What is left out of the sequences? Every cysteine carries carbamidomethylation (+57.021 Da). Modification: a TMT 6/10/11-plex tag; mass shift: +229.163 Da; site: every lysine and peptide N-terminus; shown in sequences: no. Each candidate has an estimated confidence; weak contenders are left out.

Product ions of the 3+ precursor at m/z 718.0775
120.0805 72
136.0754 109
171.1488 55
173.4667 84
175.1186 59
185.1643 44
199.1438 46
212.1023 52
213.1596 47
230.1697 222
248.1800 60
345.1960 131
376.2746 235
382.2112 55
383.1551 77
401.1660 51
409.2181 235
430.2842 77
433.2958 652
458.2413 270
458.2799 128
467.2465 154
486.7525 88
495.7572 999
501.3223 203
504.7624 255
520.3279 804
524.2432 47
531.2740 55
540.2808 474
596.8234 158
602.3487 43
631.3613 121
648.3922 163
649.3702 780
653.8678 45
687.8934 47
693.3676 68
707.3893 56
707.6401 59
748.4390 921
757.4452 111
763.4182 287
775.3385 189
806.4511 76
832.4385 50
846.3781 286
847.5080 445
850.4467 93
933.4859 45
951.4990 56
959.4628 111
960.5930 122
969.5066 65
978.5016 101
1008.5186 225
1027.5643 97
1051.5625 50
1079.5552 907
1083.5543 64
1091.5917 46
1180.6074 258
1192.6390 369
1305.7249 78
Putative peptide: SLAFDSTGALLVVESGK 99%
Modified residues: only the fixed ones
Calculated mass: 2151.2193 Da
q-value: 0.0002
Protein: Pyrroloquinoline quinone-dependent pyranose dehydrogenase beta-propeller domain-containing protein (CTHT_0064430, G0SEP0)
Position in protein: 54-70
Taxon: Chaetomium thermophilum
Residues whose order the peaks leave open: S1-L2
Annotation:
120.0805 72 imm. F
136.0754 109 none
171.1488 55 internal VV-CO
173.4667 84 none
175.1186 59 none
185.1643 44 internal LV-CO
199.1438 46 internal VV
212.1023 52 none
213.1596 47 internal LV
230.1697 222 intact tag
248.1800 60 none
345.1960 131 none
376.2746 235 y1
382.2112 55 none
383.1551 77 none
401.1660 51 none
409.2181 235 none
430.2842 77 b2
433.2958 652 y2
458.2413 270 none
458.2799 128 none
467.2465 154 none
486.7525 88 none
495.7572 999 none
501.3223 203 b3
504.7624 255 none
520.3279 804 y3
524.2432 47 none
531.2740 55 none
540.2808 474 none
596.8234 158 none
602.3487 43 none
631.3613 121 y4-H2O
648.3922 163 b4
649.3702 780 y4
653.8678 45 none
687.8934 47 none
693.3676 68 none
707.3893 56 none
707.6401 59 none
748.4390 921 y5
757.4452 111 none
763.4182 287 b5
775.3385 189 none
806.4511 76 none
832.4385 50 b6-H2O
846.3781 286 none
847.5080 445 y6
850.4467 93 b6
933.4859 45 b7-H2O
951.4990 56 b7
959.4628 111 none
960.5930 122 y7
969.5066 65 none
978.5016 101 none
1008.5186 225 b8
1027.5643 97 none
1051.5625 50 a9
1079.5552 907 b9
1083.5543 64 none
1091.5917 46 none
1180.6074 258 none
1192.6390 369 b10
1305.7249 78 b11

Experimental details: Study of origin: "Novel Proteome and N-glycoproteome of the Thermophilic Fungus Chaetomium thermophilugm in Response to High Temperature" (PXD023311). The sample comes from Thermochaetoides thermophila. Conditions of this sample: strain: CGMCC 3.17990; material: mycelium; medium: CCM medium; time: 3 days growth; temperature: 30, 50 and 55 °C mixed in one TMT set; fraction: 9. The protease here was trypsin. Spectra from Q Exactive Plus, fragmentation method HCD.